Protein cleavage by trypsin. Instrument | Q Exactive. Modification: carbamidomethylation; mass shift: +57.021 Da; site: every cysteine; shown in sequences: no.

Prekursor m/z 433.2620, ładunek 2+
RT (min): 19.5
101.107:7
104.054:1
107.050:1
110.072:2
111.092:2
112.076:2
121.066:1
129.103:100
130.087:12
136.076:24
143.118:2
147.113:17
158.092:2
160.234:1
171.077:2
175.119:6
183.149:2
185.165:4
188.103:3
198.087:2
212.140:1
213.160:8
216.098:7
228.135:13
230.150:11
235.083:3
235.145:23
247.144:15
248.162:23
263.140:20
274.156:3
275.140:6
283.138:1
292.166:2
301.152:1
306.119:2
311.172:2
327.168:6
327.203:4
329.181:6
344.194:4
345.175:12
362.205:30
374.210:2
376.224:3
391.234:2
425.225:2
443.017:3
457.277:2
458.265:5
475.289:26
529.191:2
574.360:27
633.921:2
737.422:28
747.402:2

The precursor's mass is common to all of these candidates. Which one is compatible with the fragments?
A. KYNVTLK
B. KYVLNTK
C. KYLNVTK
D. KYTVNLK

Answer: B (KYVLNTK). The matched b and y ions number 4 for A, 8 for B, 5 for C and 4 for D.

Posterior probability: 99%
Explained peaks:
y1: 147.113
y2: 248.162
y3: 362.205
y4: 475.289
y5: 574.360
y6: 737.422
b2: 292.166
b3: 391.234
y1-18: 129.103
y1-17: 130.087
y2-18: 230.150
y3-18: 344.194
y3-17: 345.175
y4-18: 457.277
y4-17: 458.265
b2-18: 274.156
b2-17: 275.140
b3-17: 374.210
a1: 101.107
int(VL-28): 185.165
int(NT-28): 188.103
int(NT-18): 198.087
int(VL): 213.160
int(NT): 216.098
int(LN): 228.135
int(YV-28): 235.145
int(YV): 263.140
int(LNT-18): 311.172
int(VLN): 327.203
int(LNT): 329.181
int(YVL): 376.224
imm Y: 136.076